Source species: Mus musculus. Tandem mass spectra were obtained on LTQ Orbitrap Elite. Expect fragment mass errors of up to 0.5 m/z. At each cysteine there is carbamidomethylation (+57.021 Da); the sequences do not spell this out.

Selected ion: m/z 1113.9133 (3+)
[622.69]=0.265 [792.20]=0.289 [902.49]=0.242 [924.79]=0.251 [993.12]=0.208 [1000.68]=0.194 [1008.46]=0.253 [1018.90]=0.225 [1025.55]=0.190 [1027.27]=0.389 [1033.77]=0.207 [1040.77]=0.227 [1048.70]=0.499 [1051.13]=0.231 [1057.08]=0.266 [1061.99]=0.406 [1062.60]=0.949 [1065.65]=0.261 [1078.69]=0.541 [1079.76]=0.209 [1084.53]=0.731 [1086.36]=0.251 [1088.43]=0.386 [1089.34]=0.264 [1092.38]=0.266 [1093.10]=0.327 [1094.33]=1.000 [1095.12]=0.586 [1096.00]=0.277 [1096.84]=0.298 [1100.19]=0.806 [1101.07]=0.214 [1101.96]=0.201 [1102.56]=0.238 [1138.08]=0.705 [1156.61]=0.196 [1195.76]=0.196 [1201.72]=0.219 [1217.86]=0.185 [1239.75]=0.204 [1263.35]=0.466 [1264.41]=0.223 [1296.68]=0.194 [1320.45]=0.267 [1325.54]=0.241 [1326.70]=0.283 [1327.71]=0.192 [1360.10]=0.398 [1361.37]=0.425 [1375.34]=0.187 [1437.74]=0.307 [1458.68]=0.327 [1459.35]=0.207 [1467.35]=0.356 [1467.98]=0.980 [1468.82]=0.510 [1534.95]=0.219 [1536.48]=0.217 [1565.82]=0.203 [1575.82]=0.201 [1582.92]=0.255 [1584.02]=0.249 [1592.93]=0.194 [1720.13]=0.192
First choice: unassigned